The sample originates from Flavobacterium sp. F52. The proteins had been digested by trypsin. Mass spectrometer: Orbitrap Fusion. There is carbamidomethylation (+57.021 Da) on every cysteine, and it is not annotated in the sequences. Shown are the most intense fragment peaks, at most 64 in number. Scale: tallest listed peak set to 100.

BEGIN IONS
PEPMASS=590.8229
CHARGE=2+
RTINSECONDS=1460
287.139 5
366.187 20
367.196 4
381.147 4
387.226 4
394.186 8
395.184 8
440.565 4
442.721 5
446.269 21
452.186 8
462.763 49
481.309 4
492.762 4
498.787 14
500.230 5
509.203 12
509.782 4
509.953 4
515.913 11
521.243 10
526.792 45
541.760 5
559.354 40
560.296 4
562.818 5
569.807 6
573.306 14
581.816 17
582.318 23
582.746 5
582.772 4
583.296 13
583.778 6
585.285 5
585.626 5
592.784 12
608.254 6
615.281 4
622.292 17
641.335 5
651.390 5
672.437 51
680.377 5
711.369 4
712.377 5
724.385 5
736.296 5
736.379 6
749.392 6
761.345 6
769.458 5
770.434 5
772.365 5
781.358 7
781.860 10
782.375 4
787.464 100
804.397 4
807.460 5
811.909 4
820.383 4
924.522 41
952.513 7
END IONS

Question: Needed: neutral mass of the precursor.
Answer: The expression (m/z − 1.00728) × 2 evaluates to 1179.631 Da.

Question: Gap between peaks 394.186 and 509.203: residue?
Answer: The separation is 115.017, consistent with aspartate (D) at residue mass 115.027.

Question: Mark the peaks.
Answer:
446.269: y4
559.354: y5
672.437: y6
787.464: y7
924.522: y8
462.763: y8++
526.792: y10++
394.186: b5
509.203: b6
622.292: b7
769.458: y7-H2O
770.434: y7-NH3
804.397: b9-H2O
366.187: a5
581.816: parent-H2O++
582.318: parent-NH3++
381.147: int GAHD

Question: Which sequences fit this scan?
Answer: GAGAHDILSIAR
Probability correct: 99%

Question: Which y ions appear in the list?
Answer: y4, y5, y6, y7, y8 and y10.

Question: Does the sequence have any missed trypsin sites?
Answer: Missed sites: 0.

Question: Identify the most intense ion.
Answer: What appears at m/z 787.464 is y7, namely the last 7 residues (DILSIAR), charge 1+.